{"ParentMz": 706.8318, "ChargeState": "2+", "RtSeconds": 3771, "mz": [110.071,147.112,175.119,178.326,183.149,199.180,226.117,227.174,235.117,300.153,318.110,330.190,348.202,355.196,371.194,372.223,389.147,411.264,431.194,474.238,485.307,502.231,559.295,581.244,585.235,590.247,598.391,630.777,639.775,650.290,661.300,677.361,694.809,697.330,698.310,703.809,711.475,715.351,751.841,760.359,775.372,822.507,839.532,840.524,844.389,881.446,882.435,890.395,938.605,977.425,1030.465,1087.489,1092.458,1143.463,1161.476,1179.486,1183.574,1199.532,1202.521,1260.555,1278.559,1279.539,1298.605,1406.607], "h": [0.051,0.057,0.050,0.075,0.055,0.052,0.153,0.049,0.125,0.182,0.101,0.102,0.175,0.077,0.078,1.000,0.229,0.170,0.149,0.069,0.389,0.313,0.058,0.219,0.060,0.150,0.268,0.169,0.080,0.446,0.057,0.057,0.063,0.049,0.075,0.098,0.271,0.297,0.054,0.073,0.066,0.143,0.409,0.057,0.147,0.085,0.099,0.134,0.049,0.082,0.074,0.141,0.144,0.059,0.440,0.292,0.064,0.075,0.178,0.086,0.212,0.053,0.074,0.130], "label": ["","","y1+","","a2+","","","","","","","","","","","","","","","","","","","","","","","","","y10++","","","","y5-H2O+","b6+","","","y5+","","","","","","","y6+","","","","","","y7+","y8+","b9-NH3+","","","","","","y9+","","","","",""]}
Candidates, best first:
- LPDGWEPQWER (0.99)
Calculated monoisotopic mass: 1411.6521 Da | Mass error: -2.1 ppm | Bond coverage: 7 of 10 | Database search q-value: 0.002 | Neutral mass: 1411.649 Da | Residues whose order the peaks leave open: P7-E10

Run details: Species listed for the study: Yarrowia lipolytica and Rhodotorula toruloides. Conditions of this sample: strain: IFO0880; material: cells; method: label-free data-dependent acquisition, Orbitrap Fusion Lumos. Protease for the digest: trypsin. Fragmentation method: HCD.